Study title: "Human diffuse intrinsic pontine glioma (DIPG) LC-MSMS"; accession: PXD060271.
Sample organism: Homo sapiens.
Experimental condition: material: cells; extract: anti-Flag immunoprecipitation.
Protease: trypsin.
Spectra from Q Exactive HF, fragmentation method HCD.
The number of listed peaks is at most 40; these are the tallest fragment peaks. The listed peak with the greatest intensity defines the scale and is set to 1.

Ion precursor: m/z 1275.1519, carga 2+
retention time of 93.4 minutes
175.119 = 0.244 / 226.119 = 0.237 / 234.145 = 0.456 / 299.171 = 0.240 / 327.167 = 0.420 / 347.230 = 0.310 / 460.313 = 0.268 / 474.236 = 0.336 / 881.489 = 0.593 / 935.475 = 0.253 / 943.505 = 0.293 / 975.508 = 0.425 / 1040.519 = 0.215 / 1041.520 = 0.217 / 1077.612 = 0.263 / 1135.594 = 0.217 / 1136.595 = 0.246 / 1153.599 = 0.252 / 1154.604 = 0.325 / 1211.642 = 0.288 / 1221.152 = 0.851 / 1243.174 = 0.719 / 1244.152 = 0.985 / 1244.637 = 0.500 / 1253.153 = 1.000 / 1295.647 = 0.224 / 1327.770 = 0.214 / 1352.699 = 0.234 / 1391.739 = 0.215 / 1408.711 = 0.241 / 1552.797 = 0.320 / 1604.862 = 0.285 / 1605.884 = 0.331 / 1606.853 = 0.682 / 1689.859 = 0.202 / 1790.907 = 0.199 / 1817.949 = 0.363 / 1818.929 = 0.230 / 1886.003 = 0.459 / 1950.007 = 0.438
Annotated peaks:
175.119 y1
881.489 y7
1391.739 y11
1950.007 y17
975.508 y17²⁺
299.171 b4
1295.647 b14
1408.711 b15
1077.612 y9-CH4SO
1886.003 y17-CH4SO
943.505 y17-CH4SO²⁺
1243.174 parent-CH4SO²⁺
Top hit: GGALLTSPSGPGYHIM(+15.99)LPFITTFR
Assignment confidence: 90%
Formula: C118H181N29O32S
Precursor error: -10.0 ppm
Cleavages seen: 7 of 23
From protein: Erlin-1 (ERLIN1, O75477)
Protein positions: 39-62
Measured neutral mass: 2548.289 Da